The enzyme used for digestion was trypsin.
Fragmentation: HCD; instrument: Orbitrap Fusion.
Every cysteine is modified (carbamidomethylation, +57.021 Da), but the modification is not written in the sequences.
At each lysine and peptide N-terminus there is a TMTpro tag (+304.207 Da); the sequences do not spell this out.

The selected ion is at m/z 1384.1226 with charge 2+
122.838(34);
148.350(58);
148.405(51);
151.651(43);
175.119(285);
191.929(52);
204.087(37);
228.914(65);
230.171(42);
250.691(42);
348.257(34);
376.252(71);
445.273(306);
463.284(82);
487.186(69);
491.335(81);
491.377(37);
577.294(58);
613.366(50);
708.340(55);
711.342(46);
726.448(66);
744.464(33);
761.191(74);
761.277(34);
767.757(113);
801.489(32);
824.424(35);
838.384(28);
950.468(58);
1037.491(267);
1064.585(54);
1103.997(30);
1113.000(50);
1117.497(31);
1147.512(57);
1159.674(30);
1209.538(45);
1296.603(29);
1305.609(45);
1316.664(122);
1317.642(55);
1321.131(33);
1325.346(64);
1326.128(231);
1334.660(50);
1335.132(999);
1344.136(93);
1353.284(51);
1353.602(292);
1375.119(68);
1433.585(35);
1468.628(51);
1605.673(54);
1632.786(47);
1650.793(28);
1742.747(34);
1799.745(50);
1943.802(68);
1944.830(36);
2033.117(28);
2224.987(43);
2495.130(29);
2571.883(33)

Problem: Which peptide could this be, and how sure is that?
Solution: AS(ph)PALGSGHHDGSGDSLEMSSLDR [confident, 99%]

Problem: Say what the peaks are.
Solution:
mz,ion
175.119,y1
348.257,a1
376.252,b1
445.273,b2-H3PO4
577.294,y5
613.366,b4-H3PO4
708.340,y6
711.342,b4
726.448,b5-H3PO4
824.424,b5
950.468,y8
1037.491,y9
1064.585,b9-H3PO4
1103.997,y22-H2O^2
1113.000,y22^2
1147.512,y23-H3PO4^2
1209.538,y11
1316.664,b11-H3PO4
1335.132,prec-H3PO4^2
1353.602,y13
1375.119,prec-H2O^2
1468.628,y14
1605.673,y15
1632.786,b15-H3PO4
1742.747,y16
1799.745,y17
1943.802,y19
2224.987,y22
2495.130,b23-H3PO4

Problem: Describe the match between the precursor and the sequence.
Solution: Theoretical m/z = 1384.1193, thus error = +2.4 ppm.

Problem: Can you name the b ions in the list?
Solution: b1, b4 and b5.